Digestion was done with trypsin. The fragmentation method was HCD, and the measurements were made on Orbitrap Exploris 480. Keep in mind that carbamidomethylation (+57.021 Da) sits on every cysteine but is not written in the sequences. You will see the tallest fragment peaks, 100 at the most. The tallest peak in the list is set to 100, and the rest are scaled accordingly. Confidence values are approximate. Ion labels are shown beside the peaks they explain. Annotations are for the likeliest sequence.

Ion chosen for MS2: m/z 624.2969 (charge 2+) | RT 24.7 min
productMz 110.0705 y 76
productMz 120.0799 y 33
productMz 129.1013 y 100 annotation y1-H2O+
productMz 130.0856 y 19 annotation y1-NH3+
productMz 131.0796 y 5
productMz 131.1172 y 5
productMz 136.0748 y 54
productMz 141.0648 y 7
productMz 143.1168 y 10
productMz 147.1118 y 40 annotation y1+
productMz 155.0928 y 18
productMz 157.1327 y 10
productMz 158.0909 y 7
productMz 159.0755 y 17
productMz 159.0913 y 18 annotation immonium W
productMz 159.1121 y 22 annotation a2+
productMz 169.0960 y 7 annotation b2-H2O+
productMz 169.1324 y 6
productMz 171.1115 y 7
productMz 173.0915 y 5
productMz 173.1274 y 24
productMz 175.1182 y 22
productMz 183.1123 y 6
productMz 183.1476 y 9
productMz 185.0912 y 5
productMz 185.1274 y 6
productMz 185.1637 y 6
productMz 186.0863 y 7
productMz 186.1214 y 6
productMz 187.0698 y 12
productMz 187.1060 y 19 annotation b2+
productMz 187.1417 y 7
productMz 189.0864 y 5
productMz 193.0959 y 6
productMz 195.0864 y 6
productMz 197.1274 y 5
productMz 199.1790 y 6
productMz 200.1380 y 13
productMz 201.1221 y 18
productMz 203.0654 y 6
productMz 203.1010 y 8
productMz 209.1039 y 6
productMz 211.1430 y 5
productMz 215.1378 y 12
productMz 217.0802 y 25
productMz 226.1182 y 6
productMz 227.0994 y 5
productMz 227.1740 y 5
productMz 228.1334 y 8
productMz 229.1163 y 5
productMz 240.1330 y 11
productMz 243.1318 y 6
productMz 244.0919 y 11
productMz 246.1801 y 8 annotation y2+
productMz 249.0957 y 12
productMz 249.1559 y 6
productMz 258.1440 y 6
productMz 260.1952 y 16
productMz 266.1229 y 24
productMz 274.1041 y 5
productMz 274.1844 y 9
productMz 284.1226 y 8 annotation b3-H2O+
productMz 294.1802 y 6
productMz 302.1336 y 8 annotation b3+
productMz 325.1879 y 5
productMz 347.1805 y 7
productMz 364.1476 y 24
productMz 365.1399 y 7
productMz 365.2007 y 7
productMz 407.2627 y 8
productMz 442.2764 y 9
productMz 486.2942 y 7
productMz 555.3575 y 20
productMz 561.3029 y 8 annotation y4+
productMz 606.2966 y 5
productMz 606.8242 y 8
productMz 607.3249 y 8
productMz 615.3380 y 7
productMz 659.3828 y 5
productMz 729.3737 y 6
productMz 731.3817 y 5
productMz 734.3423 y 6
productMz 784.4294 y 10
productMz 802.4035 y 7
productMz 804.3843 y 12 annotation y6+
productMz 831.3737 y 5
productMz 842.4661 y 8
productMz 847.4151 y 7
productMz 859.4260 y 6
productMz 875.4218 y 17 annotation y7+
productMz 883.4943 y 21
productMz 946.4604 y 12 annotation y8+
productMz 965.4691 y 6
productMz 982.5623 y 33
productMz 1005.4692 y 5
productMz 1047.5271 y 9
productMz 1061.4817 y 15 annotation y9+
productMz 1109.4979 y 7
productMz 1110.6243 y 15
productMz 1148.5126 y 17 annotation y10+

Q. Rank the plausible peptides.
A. VSDAANEWEVK
Probability correct: 99%
Runners-up: none
Another precursor seems to contribute: HQVVNDLPLGR/2 at m/z 624.35, with y1+ 175.1182, b2+ 266.1229, y4+ 442.2764, y5+ 555.3575, y7+ 784.4294, y8+ 883.4943, y9+ 982.5623, y10+ 1110.6243